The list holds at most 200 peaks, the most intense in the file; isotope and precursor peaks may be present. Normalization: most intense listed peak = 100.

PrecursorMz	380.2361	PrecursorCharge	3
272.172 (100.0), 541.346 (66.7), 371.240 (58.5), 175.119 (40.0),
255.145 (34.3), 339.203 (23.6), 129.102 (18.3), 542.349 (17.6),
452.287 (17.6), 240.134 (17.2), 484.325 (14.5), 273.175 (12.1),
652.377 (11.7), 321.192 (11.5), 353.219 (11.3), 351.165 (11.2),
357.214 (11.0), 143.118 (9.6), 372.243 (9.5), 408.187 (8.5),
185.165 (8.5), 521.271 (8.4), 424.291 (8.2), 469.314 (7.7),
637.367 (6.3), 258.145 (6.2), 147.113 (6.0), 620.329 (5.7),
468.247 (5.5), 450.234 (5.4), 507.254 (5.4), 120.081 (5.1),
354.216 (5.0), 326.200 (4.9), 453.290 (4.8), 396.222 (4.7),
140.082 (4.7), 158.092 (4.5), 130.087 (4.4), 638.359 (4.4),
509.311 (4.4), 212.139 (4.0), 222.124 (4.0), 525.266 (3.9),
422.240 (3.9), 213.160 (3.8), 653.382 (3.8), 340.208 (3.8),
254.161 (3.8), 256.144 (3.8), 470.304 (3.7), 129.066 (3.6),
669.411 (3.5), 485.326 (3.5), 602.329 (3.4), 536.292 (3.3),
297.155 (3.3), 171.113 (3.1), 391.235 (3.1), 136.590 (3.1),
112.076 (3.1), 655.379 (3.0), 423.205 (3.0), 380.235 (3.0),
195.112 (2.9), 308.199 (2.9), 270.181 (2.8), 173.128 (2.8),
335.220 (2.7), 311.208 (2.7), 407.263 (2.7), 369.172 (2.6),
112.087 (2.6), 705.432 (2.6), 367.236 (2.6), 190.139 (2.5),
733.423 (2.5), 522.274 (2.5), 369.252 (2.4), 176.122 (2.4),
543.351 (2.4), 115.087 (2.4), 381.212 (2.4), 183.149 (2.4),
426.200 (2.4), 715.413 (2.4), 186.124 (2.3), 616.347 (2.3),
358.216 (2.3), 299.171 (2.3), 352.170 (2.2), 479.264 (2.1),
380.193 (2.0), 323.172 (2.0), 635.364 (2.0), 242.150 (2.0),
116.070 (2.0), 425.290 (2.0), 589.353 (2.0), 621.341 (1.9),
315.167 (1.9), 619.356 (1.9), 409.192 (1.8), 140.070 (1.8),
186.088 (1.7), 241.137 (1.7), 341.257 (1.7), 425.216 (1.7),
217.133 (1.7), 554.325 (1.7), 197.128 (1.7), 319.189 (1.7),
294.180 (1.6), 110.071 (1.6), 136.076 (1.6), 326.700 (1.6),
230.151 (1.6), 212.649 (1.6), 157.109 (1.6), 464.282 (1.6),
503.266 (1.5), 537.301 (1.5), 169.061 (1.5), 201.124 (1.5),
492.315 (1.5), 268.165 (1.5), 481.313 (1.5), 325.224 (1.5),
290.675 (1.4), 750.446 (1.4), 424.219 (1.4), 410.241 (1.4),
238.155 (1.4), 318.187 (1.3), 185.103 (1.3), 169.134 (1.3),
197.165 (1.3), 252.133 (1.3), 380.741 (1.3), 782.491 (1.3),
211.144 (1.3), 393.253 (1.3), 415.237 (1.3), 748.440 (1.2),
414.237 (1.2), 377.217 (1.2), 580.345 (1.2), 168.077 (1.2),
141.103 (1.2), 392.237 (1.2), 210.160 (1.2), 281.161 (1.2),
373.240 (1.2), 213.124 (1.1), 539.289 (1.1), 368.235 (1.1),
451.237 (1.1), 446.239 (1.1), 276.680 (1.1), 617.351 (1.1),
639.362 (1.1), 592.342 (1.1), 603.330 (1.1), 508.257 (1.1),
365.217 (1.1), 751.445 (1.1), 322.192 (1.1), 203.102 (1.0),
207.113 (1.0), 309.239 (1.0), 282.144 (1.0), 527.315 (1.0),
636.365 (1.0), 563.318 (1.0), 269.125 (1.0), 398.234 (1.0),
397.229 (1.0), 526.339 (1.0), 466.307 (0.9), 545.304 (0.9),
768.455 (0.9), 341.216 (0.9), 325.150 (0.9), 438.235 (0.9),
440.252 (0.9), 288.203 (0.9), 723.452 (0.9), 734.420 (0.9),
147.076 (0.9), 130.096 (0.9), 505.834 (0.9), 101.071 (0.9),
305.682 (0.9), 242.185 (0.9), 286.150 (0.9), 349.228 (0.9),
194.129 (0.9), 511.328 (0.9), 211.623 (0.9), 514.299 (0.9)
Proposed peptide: EKVLQGLVPR (0.99)
Formula: C51H91N15O14; Calculated mass: 1137.6870 Da; Explained intensity: 62%; Cleavages seen: 8 of 9; Measured neutral mass: 1137.686 Da; Order taken from the database: E1-K2
Fragment matches: 101.071 (immonium Q); 112.087 (immonium R-17); 136.590 (y2^2); 143.118 (GL-28 internal); 157.109 (y1-18); 158.092 (y1-17); 169.134 (VP-28 internal); 171.113 (GL internal); 175.119 (y1); 176.122 (y1 iso1); 185.165 (VL-28 internal); 186.088 (QG internal); 186.124 (y3^2); 197.128 (VP internal); 213.160 (VL internal); 230.151 (a2); 240.134 (b2-18); 241.137 (b2-18 iso1); 242.150 (LQ internal); 254.161 (y2-18); 255.145 (y2-17); 258.145 (b2); 270.181 (GLV internal); 272.172 (y2); 273.175 (y2 iso1); 290.675 (b5-18^2); 299.171 (LQG internal); 319.189 (b6-18^2); 339.203 (b3-18); 340.208 (b3-18 iso1); 341.216 (VLQ internal); 341.257 (KVL internal); 354.216 (y3-17); 357.214 (b3); 358.216 (b3 iso1); 367.236 (GLVP internal); 371.240 (y3); 372.243 (y3 iso1); 380.235 (precursor^3); 452.287 (b4-18); 453.290 (b4-18 iso1); 469.314 (KVLQ internal); 484.325 (y4); 485.326 (y4 iso1); 541.346 (y5); 542.349 (y5 iso1); 543.351 (y5 iso2); 580.345 (b5-18); 637.367 (b6-18); 652.377 (y6-17); 653.382 (y6-17 iso1); 655.379 (b6); 669.411 (y6); 750.446 (b7-18); 751.445 (b7-18 iso1); 768.455 (b7); 782.491 (y7)

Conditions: Conditions of this sample: run type: standard. Precursors were fragmented using HCD. Origin: chemical peptide synthesis.